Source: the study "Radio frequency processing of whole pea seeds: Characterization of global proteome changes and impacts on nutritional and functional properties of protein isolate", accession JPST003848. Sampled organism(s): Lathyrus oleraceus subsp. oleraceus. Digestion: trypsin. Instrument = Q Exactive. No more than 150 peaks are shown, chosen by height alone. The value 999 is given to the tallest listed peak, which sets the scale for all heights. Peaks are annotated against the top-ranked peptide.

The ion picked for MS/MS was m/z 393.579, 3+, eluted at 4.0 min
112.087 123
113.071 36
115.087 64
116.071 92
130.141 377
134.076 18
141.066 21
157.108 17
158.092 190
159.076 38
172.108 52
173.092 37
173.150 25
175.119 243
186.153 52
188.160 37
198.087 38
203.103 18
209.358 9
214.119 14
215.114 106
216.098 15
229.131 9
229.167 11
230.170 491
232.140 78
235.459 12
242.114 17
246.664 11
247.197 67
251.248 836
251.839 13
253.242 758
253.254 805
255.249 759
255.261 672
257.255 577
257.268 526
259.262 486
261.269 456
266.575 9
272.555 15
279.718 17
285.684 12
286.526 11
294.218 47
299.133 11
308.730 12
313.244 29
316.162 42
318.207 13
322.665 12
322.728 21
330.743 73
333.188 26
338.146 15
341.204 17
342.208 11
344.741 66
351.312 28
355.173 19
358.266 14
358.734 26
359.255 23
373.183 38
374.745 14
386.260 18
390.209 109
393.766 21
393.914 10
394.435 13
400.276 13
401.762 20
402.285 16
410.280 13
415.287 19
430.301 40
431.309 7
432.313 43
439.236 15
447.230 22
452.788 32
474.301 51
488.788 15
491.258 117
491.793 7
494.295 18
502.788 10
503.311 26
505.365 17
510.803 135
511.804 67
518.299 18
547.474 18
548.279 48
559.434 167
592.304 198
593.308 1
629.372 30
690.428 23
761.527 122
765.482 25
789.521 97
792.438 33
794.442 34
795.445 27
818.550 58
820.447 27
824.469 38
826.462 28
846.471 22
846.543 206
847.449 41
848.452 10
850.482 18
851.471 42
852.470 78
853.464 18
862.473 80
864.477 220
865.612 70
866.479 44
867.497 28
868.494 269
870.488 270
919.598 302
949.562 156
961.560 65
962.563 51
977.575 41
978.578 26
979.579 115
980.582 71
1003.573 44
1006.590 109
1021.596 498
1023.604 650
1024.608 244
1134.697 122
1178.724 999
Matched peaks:
mz,ion
175.119,y1+
232.140,y2+
333.188,y3+
390.209,y4+
491.258,y5+
592.304,y6+
294.218,b1++
344.741,b2++
789.521,b3+
846.543,b4+
474.301,b5++
157.108,y1-H2O+
158.092,y1-NH3+
215.114,y2-NH3+
316.162,y3-NH3+
373.183,y4-NH3+
386.260,b3-H2O++
494.295,b6-NH3++
559.434,a1+
761.527,a3+
818.550,a4+
1178.724,prec+
112.087,immonium R-NH3
230.170,tag ion
130.141,reporter ion
593.308,y6+ isotope
Likeliest peptide: [TMT6plex]-K[TMT6plex]TTGTGR
Assignment confidence: 90%
Chemical formula: C44[13C]8H93N13[15N]2O15
Bond coverage: 6 of 6
Organism: Pisum sativum
Precursor neutral mass: 1177.715 Da